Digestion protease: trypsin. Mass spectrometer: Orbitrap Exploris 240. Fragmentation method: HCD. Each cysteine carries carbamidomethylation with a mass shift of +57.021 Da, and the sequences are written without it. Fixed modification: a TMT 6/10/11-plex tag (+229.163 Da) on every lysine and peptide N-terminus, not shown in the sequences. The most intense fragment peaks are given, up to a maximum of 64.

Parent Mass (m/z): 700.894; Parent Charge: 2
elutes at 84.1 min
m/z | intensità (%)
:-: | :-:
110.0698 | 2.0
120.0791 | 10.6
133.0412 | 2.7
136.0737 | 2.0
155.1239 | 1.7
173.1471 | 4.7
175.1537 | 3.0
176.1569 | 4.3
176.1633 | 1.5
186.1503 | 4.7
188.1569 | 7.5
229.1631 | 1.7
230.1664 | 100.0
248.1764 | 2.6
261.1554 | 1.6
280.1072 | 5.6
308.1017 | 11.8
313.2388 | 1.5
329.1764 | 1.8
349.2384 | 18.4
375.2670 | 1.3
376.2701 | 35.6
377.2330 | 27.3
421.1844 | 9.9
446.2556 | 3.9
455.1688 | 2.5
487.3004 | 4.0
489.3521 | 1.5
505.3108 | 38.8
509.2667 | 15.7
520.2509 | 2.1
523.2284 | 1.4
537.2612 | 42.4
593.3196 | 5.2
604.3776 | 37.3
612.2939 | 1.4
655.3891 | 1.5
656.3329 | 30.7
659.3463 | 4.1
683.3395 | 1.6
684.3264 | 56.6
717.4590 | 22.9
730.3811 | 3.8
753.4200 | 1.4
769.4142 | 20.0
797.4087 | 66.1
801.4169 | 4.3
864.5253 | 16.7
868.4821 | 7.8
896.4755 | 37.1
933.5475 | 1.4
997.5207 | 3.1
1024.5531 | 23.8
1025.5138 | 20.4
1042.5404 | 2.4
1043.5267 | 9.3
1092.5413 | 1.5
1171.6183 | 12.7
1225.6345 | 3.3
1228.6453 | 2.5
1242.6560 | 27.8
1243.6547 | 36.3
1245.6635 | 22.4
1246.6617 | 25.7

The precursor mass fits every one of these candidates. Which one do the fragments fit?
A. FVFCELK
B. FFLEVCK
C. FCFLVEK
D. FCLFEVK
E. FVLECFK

C, peptide FCFLVEK.

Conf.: firm, 99%
Fragment matches: 230.1664 (cleaved tag) | 797.4087 (b4) | 684.3264 (b3) | 537.2612 (b2) | 505.3108 (y2) | 604.3776 (y3) | 896.4755 (b5) | 376.2701 (y1) | 656.3329 (a3) | 377.2330 (b1) | 1024.5531 (y6) | 717.4590 (y4) | 1025.5138 (b6) | 769.4142 (a4) | 349.2384 (a1) | 864.5253 (y5) | 509.2667 (a2) | 308.1017 (int. CF) | 120.0791 (imm F) | 421.1844 (int. CFL) | 868.4821 (a5) | 280.1072 (int. CF-CO) | 487.3004 (y2-H2O) | 997.5207 (a6) | 133.0412 (imm C(cam)) | 520.2509 (int. CFLV) | 261.1554 (int. FL)